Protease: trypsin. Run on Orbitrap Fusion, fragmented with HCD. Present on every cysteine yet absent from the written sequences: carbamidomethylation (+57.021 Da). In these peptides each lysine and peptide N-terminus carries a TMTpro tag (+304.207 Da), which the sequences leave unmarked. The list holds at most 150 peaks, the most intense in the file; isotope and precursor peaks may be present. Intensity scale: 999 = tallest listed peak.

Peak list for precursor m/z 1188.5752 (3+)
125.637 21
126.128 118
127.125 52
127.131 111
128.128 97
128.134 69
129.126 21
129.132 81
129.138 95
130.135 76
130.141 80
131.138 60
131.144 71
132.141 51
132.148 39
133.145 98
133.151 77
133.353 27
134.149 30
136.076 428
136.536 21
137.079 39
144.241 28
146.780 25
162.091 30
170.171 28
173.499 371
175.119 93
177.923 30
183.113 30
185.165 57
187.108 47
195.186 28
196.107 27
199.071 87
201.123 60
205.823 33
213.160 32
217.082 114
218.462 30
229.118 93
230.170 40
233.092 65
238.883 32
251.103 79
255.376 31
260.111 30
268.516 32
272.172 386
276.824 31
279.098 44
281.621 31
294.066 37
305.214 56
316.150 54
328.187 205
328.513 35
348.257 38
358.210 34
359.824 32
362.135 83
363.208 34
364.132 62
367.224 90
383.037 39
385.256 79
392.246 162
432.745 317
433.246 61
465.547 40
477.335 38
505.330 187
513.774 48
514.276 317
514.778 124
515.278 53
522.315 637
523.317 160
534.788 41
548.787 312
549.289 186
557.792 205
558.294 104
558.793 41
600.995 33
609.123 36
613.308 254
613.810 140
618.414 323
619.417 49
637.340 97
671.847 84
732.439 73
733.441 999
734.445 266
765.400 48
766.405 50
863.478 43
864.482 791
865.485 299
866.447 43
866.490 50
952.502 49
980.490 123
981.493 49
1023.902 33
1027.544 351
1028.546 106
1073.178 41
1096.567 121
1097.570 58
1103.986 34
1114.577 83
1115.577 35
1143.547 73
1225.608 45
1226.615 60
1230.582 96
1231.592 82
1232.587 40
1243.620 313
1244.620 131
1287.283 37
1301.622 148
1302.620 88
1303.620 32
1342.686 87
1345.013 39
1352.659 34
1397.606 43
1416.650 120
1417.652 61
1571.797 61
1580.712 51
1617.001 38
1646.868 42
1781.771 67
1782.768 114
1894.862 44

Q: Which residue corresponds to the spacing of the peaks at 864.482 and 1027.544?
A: That is a gap of 163.062, so it matches tyrosine (Y) (residue mass 163.063).

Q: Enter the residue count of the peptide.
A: The peptide has 28 residues.

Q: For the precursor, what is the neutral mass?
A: The expression (m/z − 1.00728) × 3 evaluates to 3562.704 Da.

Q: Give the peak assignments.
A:
- 175.119: y1 +R
- 272.172: y2 +P
- 385.256: y3 +L
- 522.315: y4 +H
- 637.340: y5 +D
- 765.400: y6 +Q
- 866.447: y7 +T
- 980.490: y8 +N
- 1143.547: y9 +Y
- 1230.582: y10 +S
- 1301.622: y11 +A
- 1416.650: y12 +D
- 1781.771: y15 +SDY
- 1894.862: y16 +L
- 392.246: b1 +S
- 505.330: b2 +L
- 618.414: b3 +I
- 733.441: b4 +D
- 864.482: b5 +M
- 1027.544: b6 +Y
- 1114.577: b7 +S
- 1243.620: b8 +E
- 1342.686: b9 +V
- 1096.567: b7-H2O
- 1225.608: b8-H2O
- 477.335: a2
- 183.113: internal LS-H2O
- 185.165: internal VL-CO
- 199.071: internal SE-H2O
- 201.123: internal LS
- 213.160: internal VL
- 217.082: internal SE
- 229.118: internal ID
- 233.092: internal YS-H2O
- 251.103: internal YS
- 279.098: internal DY
- 316.150: internal SEV
- 328.187: internal VLD
- 136.076: Imm-Y
- 305.214: cleaved tag
- 126.128: reporter
- 127.125: reporter
- 127.131: reporter
- 128.128: reporter
- 128.134: reporter
- 129.126: reporter
- 129.132: reporter
- 129.138: reporter
- 130.135: reporter
- 130.141: reporter
- 131.138: reporter
- 131.144: reporter
- 132.141: reporter
- 132.148: reporter
- 133.145: reporter
- 133.151: reporter
- 134.149: reporter
- 137.079: Imm-Y iso1
- 523.317: y4 iso1
- 619.417: b3 iso1
- 734.445: b4 iso1
- 865.485: b5 iso1
- 866.490: b5 iso2
- 981.493: y8 iso1
- 1028.546: b6 iso1
- 1097.570: b7-H2O iso1
- 1115.577: b7 iso1
- 1226.615: b8-H2O iso1
- 1231.592: y10 iso1
- 1232.587: y10 iso2
- 1244.620: b8 iso1
- 1302.620: y11 iso1
- 1303.620: y11 iso2
- 1417.652: y12 iso1
- 1782.768: y15 iso1

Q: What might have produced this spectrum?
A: SLIDMYSEVLDVLSDYDASYNTQDHLPR (0.99)

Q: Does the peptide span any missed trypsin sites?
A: None were missed.